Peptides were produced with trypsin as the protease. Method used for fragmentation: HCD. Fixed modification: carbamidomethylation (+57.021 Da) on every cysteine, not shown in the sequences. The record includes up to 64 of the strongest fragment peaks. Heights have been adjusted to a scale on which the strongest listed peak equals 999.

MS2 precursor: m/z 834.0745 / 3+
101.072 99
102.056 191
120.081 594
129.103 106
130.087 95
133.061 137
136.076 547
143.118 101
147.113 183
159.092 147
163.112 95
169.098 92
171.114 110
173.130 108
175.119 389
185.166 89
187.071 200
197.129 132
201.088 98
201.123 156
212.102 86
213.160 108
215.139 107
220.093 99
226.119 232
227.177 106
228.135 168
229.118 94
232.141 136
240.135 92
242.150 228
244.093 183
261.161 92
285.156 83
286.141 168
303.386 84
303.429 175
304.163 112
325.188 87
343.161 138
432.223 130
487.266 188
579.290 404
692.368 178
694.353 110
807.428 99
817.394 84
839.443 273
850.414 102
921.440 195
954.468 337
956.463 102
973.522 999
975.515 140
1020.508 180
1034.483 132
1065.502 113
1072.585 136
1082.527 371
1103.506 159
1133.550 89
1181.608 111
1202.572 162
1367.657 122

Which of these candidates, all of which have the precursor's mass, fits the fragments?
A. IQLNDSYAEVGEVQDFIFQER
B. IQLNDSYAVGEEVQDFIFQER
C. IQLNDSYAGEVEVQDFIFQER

Choose A, IQLNDSYAEVGEVQDFIFQER.

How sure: 0.99
What each peak is: {"101.072": "Imm-Q", "102.056": "Imm-E", "120.081": "Imm-F", "136.076": "Imm-Y", "175.119": "y1", "242.150": "b2", "286.141": "internal-EVG", "304.163": "y2", "343.161": "internal-LND", "432.223": "y3", "579.290": "y4", "692.368": "y5", "839.443": "y6", "954.468": "y7", "1034.483": "b9", "1065.502": "y8-NH3", "1082.527": "y8", "1133.550": "b10", "1181.608": "y9", "1367.657": "y11"}